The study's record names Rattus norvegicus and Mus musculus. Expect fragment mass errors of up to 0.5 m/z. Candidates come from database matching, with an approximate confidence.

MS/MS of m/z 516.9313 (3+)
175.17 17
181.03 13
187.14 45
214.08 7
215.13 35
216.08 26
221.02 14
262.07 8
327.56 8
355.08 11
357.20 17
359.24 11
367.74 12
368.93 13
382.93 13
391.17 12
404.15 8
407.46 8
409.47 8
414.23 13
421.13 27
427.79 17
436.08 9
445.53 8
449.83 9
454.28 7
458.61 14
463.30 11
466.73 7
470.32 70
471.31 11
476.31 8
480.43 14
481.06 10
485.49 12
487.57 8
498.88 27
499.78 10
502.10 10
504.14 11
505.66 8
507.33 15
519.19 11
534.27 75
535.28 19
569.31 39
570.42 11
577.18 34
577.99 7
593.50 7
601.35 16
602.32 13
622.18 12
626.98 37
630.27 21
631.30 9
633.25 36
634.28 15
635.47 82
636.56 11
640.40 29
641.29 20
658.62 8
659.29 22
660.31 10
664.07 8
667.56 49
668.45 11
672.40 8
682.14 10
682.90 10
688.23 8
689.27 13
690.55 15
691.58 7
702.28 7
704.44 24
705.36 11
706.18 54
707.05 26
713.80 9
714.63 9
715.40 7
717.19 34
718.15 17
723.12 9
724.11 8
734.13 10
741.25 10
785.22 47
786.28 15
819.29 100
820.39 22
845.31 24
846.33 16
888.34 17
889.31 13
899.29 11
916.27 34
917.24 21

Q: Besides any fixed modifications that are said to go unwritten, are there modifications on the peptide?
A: Yes. Reportable: oxidation on M11.

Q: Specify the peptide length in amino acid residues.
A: 13 amino acid residues.

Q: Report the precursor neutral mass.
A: Take the m/z, subtract 1.00728, multiply what remains by 3, and you get 1547.772 Da.

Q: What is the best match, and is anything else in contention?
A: {"SQSREEQAVLM(+15.99)VR": "confident"}

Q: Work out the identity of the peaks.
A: 175.17: y1, 359.24: b6^2+, 421.13: y3, 458.61: b8^2+, 534.27: y4, 535.28: y4 isotope, 633.25: y5, 634.28: y5 isotope, 667.56: y11^2+, 704.44: y6, 705.36: y6 isotope, 717.19: b6, 718.15: b6 isotope, 845.31: b7, 846.33: b7 isotope, 916.27: b8, 917.24: b8 isotope

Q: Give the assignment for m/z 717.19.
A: m/z: 717.19 | Ion: b6 | Description: the first 6 residues (SQSREE), charge 1+

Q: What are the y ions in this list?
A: y1, y3, y4, y5, y6 and y11.

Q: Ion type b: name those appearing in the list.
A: b6, b7 and b8.